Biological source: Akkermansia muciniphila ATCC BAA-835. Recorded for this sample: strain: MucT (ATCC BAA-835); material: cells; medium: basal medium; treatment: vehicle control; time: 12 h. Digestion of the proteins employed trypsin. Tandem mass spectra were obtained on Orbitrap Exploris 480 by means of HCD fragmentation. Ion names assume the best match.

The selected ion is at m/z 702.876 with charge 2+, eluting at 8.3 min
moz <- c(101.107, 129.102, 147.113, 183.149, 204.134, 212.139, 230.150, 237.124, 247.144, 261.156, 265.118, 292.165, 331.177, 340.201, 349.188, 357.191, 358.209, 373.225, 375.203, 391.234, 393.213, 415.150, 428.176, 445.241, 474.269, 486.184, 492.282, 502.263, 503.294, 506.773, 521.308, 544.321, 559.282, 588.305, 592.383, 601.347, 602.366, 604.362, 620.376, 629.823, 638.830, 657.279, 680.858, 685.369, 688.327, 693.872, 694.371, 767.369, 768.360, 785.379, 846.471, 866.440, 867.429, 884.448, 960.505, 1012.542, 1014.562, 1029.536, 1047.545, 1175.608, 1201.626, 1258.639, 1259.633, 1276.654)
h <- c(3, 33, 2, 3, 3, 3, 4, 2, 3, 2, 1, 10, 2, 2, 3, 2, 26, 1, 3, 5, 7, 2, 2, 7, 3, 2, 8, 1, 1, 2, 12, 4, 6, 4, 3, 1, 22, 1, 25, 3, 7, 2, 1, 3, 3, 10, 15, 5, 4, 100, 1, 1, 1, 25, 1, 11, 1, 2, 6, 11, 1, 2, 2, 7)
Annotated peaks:
147.11: y1 +K
204.13: y2 +G
261.16: y3 +G
358.21: y4 +P
445.24: y5 +S
559.28: y6 +N
688.33: y7 +E
785.38: y8 +P
884.45: y9 +V
1012.54: y10 +K
506.77: y10^2
1175.61: y11 +Y
588.31: y11^2
1276.65: y12 +T
638.83: y12^2
230.15: b2 +KT
393.21: b3 +Y
521.31: b4 +K
620.38: b5 +V
846.47: b7 +PE
1047.55: b9 +NS
1201.63: b11 +PG
1258.64: b12 +G
629.82: b12^2
129.10: y1-H2O
340.20: y4-H2O
767.37: y8-H2O
768.36: y8-NH3
866.44: y9-H2O
1259.63: y12-NH3
212.14: b2-H2O
375.20: b3-H2O
503.29: b4-H2O
602.37: b5-H2O
1029.54: b9-H2O
101.11: a1
592.38: a5
693.87: p-H2O^2
694.37: p-NH3^2
237.12: internal TY-CO
265.12: internal TY
292.17: internal YK
391.23: internal YKV
428.18: internal PENS
492.28: internal TYKV
Potential peptides:
- KTYKVPENSPGGK (confidence 0.99)
Formula: C62H101N17O20 | Calculated mass: 1403.7409 Da | Share of listed intensity explained: 92% | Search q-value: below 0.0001 | Protein match: Sulfatase (Amuc_1074, B2UR15) | Species: Akkermansia muciniphila | Observed mass: 1403.737 Da | Residues the ladder does not order: none